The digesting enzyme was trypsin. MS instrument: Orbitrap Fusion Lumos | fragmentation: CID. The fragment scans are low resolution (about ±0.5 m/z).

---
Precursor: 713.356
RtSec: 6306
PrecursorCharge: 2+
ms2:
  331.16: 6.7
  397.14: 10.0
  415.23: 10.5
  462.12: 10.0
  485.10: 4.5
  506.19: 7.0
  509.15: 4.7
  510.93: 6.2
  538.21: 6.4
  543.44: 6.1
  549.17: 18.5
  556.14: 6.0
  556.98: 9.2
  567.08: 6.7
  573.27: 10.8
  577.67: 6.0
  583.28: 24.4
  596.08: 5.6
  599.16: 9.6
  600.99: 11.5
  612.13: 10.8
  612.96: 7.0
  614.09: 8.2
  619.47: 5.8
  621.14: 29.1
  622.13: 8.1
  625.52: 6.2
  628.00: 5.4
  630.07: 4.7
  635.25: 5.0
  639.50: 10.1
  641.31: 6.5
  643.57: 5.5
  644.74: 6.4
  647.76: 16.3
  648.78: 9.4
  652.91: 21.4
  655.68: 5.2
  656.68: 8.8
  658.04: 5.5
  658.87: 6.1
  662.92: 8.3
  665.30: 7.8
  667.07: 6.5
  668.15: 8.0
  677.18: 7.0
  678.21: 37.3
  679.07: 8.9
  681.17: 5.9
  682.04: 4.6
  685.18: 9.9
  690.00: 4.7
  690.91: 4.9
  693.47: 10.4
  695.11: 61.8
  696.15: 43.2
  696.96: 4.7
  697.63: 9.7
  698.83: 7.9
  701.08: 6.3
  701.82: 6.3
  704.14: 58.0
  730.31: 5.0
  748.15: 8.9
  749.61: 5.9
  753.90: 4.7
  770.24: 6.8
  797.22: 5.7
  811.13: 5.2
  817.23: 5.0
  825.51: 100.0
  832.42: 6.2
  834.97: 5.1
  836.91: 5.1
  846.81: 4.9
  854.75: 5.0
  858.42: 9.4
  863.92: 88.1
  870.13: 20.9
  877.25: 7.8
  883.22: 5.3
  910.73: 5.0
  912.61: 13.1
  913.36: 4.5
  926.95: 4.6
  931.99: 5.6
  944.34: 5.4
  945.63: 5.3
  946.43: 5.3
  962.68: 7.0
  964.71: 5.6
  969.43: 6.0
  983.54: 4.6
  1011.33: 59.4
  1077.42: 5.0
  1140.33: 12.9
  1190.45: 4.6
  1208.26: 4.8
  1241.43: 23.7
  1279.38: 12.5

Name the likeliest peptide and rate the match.
LATEWFESMLAK, 99%

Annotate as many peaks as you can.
{"331.16": "y3", "397.14": "b4-H2O", "462.12": "y4", "549.17": "y5", "583.28": "b5-H2O", "612.13": "y10-H2O^2", "621.14": "y10^2", "647.76": "y11-H2O^2", "656.68": "y11^2", "678.21": "y6", "679.07": "y6 iso1", "704.14": "precursor-H2O^2", "748.15": "b6", "825.51": "y7", "877.25": "b7", "1011.33": "y8", "1077.42": "b9-H2O", "1140.33": "y9", "1190.45": "b10-H2O", "1241.43": "y10", "1279.38": "b11"}

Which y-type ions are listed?
y3, y4, y5, y6, y7, y8, y9, y10 and y11.

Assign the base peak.
m/z 825.51 represents y7, namely the last 7 residues (FESMLAK), charge 1+.

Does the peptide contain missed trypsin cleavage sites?
Count: 0.